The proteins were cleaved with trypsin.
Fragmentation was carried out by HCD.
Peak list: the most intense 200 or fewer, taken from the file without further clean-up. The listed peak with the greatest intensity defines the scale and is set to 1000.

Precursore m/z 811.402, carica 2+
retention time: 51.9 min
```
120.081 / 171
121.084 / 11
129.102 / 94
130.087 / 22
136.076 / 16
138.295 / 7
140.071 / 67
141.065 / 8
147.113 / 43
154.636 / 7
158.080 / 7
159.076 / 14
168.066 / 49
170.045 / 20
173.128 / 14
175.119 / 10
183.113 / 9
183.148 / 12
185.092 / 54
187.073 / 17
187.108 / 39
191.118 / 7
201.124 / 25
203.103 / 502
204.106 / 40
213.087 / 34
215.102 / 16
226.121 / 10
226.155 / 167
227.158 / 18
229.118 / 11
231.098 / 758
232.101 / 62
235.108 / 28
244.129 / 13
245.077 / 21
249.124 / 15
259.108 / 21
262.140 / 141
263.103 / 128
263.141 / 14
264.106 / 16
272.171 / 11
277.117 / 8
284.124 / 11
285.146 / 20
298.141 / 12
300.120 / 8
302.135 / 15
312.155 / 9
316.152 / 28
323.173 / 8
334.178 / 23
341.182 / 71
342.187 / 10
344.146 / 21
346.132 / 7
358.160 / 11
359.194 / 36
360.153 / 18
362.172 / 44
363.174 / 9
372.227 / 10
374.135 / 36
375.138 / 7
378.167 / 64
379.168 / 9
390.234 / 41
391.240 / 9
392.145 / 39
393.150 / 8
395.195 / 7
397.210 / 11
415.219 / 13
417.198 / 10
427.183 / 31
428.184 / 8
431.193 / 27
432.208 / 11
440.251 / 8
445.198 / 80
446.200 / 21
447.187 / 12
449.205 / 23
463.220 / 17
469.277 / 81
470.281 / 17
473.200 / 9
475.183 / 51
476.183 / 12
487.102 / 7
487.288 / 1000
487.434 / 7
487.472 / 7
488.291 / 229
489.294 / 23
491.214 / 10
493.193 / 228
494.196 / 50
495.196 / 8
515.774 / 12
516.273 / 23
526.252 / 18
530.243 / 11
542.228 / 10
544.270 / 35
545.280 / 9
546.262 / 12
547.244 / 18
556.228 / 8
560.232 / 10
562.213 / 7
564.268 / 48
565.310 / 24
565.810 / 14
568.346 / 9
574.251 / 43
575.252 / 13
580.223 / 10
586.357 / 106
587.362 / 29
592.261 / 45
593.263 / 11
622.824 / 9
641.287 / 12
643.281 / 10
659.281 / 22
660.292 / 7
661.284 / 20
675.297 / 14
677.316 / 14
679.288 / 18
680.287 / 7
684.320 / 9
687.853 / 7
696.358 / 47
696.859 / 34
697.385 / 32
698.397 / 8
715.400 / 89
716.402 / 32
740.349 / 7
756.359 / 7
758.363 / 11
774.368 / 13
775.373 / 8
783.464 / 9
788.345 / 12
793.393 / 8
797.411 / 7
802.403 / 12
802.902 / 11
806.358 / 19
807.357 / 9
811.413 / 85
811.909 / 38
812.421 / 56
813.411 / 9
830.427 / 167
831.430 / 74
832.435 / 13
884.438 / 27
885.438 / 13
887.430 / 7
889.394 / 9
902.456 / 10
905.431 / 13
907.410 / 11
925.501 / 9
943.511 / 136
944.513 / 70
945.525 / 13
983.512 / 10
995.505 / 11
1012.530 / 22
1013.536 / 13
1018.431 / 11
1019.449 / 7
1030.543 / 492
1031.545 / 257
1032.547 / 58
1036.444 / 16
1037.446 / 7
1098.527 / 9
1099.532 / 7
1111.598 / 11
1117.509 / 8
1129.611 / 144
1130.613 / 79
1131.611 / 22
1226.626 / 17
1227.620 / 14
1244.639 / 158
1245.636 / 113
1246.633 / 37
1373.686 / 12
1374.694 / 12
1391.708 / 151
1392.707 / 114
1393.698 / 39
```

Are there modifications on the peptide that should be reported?
No modifications to list.

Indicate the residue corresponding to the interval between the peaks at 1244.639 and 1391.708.
The distance between the peaks is 147.069, which fits the residue mass of phenylalanine (F), 147.068.

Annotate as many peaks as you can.
120.081 -> Imm-F; 121.084 -> Imm-F isotope; 129.102 -> y1-H2O; 130.087 -> y1-NH3; 147.113 -> y1; 173.128 -> SL-CO internal; 183.113 -> SL-H2O internal; 187.108 -> VS internal; 201.124 -> SL internal; 203.103 -> a2; 204.106 -> a2 isotope; 213.087 -> b2-H2O; 215.102 -> DV internal; 226.155 -> PK internal; 227.158 -> PK internal isotope; 229.118 -> LD internal; 231.098 -> b2; 232.101 -> b2 isotope; 235.108 -> FD-CO internal; 244.129 -> y2-H2O; 245.077 -> DE internal; 249.124 -> EF-CO internal; 259.108 -> EF-H2O internal; 262.140 -> y2; 263.103 -> FD internal; 263.141 -> y2 isotope; 264.106 -> FD internal isotope; 277.117 -> EF internal; 284.124 -> DVS-H2O internal; 298.141 -> SLD-H2O internal; 302.135 -> DVS internal; 316.152 -> SLD internal; 341.182 -> PKD internal; 342.187 -> PKD internal isotope; 344.146 -> DEV internal; 358.160 -> LDE internal; 360.153 -> b3-H2O; 362.172 -> FDV internal; 363.174 -> FDV internal isotope; 372.227 -> y3-H2O; 374.135 -> EFD-H2O internal; 375.138 -> EFD-H2O internal isotope; 378.167 -> b3; 379.168 -> b3 isotope; 390.234 -> y3; 391.240 -> y3 isotope; 392.145 -> EFD internal; 393.150 -> EFD internal isotope; 415.219 -> DVSL internal; 440.251 -> VPKD internal; 449.205 -> FDVS internal; 469.277 -> y4-H2O; 470.281 -> y4-H2O isotope; 475.183 -> b4-H2O; 476.183 -> b4-H2O isotope; 487.288 -> y4; 488.291 -> y4 isotope; 489.294 -> y4 2nd isotope; 491.214 -> EFDV internal; 493.193 -> b4; 494.196 -> b4 isotope; 495.196 -> b4 2nd isotope; 515.774 -> y9++; 564.268 -> a5; 565.310 -> y10++; 565.810 -> y10++ isotope; 568.346 -> y5-H2O; 574.251 -> b5-H2O; 575.252 -> b5-H2O isotope; 586.357 -> y5; 587.362 -> y5 isotope; 592.261 -> b5; 593.263 -> b5 isotope; 622.824 -> y11++; 661.284 -> b6-H2O; 679.288 -> b6; 680.287 -> b6 isotope; 696.358 -> y12++; 696.859 -> y12++ isotope; 697.385 -> y6-H2O; 715.400 -> y6; 716.402 -> y6 isotope; 774.368 -> b7-H2O; 775.373 -> b7-H2O isotope; 802.403 -> p-H2O++; 802.902 -> p-H2O++ isotope; 830.427 -> y7; 831.430 -> y7 isotope; 832.435 -> y7 2nd isotope; 889.394 -> b8-H2O; 907.410 -> b8; 925.501 -> y8-H2O; 943.511 -> y8; 944.513 -> y8 isotope; 1012.530 -> y9-H2O; 1013.536 -> y9-H2O isotope; 1018.431 -> b9-H2O; 1030.543 -> y9; 1031.545 -> y9 isotope; 1032.547 -> y9 2nd isotope; 1036.444 -> b9; 1037.446 -> b9 isotope; 1111.598 -> y10-H2O; 1117.509 -> b10-H2O; 1129.611 -> y10; 1130.613 -> y10 isotope; 1131.611 -> y10 2nd isotope; 1226.626 -> y11-H2O; 1227.620 -> y11-H2O isotope; 1244.639 -> y11; 1245.636 -> y11 isotope; 1246.633 -> y11 2nd isotope; 1373.686 -> y12-H2O; 1374.694 -> y12-H2O isotope; 1391.708 -> y12; 1392.707 -> y12 isotope

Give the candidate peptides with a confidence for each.
TEFDVSLDEVPKDK [99%]

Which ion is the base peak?
It is y4 at m/z 487.288: the last 4 residues (PKDK), charge 1+.

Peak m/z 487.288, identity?
The m/z 487.288 peak is y4, meaning the last 4 residues (PKDK), charge 1+.

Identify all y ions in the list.
y1, y2, y3, y4, y5, y6, y7, y8, y9, y10, y11 and y12.

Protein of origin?
Large ribosomal subunit protein bL12c (rpl12, A0A0R6M2M9, Undaria pinnatifida), residues 61 to 74 (shared; other genes: 1).